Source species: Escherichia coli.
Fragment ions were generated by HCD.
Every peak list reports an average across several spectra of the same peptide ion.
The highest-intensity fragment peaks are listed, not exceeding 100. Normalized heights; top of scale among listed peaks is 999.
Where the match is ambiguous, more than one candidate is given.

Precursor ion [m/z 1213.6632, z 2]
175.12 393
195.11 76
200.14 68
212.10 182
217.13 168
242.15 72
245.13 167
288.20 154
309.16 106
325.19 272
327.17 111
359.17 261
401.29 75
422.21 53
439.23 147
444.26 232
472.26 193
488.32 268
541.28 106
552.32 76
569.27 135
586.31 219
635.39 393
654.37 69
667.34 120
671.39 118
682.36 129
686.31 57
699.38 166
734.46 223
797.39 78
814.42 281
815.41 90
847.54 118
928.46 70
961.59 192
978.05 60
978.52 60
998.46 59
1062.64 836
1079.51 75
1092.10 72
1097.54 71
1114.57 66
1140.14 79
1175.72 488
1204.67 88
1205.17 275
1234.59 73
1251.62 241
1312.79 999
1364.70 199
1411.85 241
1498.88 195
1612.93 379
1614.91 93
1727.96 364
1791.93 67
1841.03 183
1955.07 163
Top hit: FPNLNLDNSVHITNLVFSILR (confidence 0.99)
Modifications: none
Theoretical neutral mass: 2425.3118 Da
Share of listed intensity explained: 91%
Bonds covered: 20 of 20
Taxon: Escherichia coli
Stretches of unproven order: none
Labelled peaks:
175.12,y1
288.20,y2
401.29,y3
488.32,y4
635.39,y5
734.46,y6
847.54,y7
961.59,y8
1062.64,y9
1175.72,y10
1312.79,y11
1411.85,y12
1498.88,y13
1612.93,y14
1727.96,y15
1841.03,y16
1955.07,y17
978.05,y17++
1140.14,y20++
245.13,b2
359.17,b3
472.26,b4
586.31,b5
699.38,b6
814.42,b7
928.46,b8
1114.57,b10
1251.62,b11
1364.70,b12
1791.93,b16
569.27,b5-NH3
682.36,b6-NH3
797.39,b7-NH3
998.46,b9-NH3
1097.54,b10-NH3
1234.59,b11-NH3
217.13,a2
444.26,a4
671.39,a6
1204.67,parent-H2O++
1205.17,parent-NH3++
212.10,int. PN
325.19,int. PNL
439.23,int. PNLN
552.32,int. PNLNL
667.34,int. PNLNLD
815.41,b7 iso1